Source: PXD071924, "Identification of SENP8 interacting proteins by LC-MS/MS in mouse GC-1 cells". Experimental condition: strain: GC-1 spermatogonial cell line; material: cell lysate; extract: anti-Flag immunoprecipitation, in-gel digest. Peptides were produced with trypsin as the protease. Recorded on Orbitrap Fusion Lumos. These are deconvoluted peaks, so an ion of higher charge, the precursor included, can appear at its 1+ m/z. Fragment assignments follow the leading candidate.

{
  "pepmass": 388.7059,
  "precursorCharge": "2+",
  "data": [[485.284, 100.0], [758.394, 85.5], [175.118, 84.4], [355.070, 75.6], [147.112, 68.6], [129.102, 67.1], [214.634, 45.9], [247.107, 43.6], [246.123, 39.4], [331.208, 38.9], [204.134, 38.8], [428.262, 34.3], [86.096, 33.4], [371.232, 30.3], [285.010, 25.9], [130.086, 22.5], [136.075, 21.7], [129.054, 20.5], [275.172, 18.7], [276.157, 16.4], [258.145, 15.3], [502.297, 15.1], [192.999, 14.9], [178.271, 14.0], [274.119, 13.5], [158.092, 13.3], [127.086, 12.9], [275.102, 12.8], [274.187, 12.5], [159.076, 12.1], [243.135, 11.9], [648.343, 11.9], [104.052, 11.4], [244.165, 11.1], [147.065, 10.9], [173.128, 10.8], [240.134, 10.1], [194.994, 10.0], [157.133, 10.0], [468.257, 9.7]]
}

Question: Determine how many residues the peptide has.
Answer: Its length is 7 residues.

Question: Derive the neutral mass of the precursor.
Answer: With 1.00728 as the proton mass, (m/z − 1.00728) × 2 = 775.397 Da.

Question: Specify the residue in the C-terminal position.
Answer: Arginine (R)

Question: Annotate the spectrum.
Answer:
y1 +R	175.118
y2 +V	274.187
y3 +G	331.208
y4 +P	428.262
y4 2+	214.634
y5 +G	485.284
y6 +Y	648.343
y1-NH3	158.092
y5-NH3	468.257
b2-H2O	274.119
b2-NH3	275.102
Imm-Y	136.075

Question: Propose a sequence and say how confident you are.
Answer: QYGPGVR - 99%

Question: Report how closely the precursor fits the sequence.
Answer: Error in ppm: -0.6 (calculated m/z 388.7061).

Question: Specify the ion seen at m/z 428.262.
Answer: Peak m/z 428.262 -> y4: the last 4 residues (PGVR), charge 1+.

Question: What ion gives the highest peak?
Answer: What appears at m/z 485.284 is y5, namely the last 5 residues (GPGVR), charge 1+.

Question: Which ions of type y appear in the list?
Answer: y1, y2, y3, y4, y5 and y6.